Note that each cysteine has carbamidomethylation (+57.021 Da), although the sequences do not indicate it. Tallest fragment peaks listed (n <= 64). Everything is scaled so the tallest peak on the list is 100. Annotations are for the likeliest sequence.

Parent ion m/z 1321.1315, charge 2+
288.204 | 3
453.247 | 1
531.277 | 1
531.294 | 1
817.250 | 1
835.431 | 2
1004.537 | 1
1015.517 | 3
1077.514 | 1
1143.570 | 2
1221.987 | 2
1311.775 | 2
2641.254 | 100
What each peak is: {"288.204": "y2 +LR", "531.294": "y5 +GAD", "1015.517": "y10", "1143.570": "y11 +Q", "2641.254": "parent"}
Proposed peptide: GAVFYGLDMEGVQMQGAQLDGADLR
Assignment confidence: low, 60%
Other possibilities: none close
Observed mass: 2640.248 Da

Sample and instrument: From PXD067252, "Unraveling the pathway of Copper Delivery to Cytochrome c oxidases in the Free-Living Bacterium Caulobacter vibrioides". Derived from Caulobacter vibrioides NA1000. The study examines how Caulobacter vibrioides delivers copper to its aa3-type and cbb3-type cytochrome c oxidases, including the roles of the FixI ATPase, the PccA chaperone, CtaG and the outer membrane receptor TccA. Label-free proteomics compared whole-cell proteomes of wild type and Cu-trafficking or oxidase mutants, and of cells grown aerobically or microaerobically in PYE medium. Conditions of this sample: strain: NA1000; material: whole cells. Protein cleavage by trypsin. Acquisition instrument: timsTOF Pro.